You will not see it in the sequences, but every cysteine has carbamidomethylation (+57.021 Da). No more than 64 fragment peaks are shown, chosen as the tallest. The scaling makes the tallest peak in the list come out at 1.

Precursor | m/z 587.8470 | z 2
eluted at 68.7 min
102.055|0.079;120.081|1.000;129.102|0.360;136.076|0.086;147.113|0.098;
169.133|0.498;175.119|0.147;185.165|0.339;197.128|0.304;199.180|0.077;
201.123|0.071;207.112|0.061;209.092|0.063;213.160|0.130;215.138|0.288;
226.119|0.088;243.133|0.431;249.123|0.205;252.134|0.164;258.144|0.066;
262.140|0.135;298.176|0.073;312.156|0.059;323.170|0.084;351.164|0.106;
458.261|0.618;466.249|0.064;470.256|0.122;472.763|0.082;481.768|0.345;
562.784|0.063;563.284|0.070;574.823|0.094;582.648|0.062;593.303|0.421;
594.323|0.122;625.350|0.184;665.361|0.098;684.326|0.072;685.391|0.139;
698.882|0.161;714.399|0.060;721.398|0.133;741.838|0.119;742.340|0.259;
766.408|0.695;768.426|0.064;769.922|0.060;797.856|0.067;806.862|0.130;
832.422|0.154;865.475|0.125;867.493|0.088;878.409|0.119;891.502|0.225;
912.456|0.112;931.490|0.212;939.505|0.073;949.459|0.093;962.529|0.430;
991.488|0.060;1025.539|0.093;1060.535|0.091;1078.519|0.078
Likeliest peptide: IVPVTAGGGIYK - 0.99
Molecular formula: C55H91N13O15
Explained intensity: 26%
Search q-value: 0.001
Measured neutral mass: 1173.679 Da
Explained peaks:
129.10,y1-H2O
136.08,imm Y
147.11,y1
185.17,a2
213.16,b2
298.18,internal-PVT
472.76,y10-H2O++
481.77,y10++
594.32,y6
665.36,y7
766.41,y8
865.48,y9
962.53,y10
Likely co-fragmented peptide: IEVM[+15.9949]NIPVDK [z=2] - b2 243.13, y2 262.14, y4 458.26, y6 685.39, y7 832.42, y8 931.49, y9 1060.54

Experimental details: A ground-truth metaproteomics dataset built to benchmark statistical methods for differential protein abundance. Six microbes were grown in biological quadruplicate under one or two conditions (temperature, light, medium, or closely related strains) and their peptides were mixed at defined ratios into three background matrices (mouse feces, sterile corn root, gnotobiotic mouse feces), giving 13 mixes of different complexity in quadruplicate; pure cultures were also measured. The proteins underwent trypsin digestion. Instrument: Orbitrap Exploris 480 (fragmentation by HCD).